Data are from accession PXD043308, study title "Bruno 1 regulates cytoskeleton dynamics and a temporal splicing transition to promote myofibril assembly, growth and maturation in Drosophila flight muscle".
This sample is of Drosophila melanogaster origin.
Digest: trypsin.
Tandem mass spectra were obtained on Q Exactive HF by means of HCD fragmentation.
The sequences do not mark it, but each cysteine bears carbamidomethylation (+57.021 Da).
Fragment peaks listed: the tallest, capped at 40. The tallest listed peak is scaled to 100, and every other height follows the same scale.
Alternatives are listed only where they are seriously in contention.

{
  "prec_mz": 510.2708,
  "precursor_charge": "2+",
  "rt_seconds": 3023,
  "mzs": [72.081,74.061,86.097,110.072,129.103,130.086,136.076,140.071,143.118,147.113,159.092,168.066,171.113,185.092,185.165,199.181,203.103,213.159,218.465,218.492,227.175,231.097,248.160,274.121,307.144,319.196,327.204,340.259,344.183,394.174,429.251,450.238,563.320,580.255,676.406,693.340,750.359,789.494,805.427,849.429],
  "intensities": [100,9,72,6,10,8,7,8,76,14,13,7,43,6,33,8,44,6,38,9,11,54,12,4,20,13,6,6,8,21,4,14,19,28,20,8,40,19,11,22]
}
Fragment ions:
- 72.081: immonium V
- 86.097: immonium L/I
- 129.103: y1-H2O+
- 130.086: y1-NH3+
- 143.118: a2+
- 147.113: y1+
- 159.092: immonium W
- 171.113: b2+
- 274.121: int. WS
- 307.144: y2+
- 327.204: b4+
- 394.174: y3+
- 580.255: y4+
- 693.340: y5+
- 750.359: y6+
- 849.429: y7+
Plausible peptides:
1) AVVGIWSCK, 99%
PTMs: only the fixed ones | Chemical formula: C46H74N12O12S | Theoretical neutral mass: 1018.5270 Da | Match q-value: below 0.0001 | Species: Drosophila melanogaster | Observed mass: 1018.527 Da
Apparently also in the isolation window: TEIIIMATK/2 at m/z 510.29, with b2+ 231.097, y2+ 248.160, y3+ 319.196, b3+ 344.183, y4+ 450.238, y5+ 563.320, y6+ 676.406, y7+ 789.494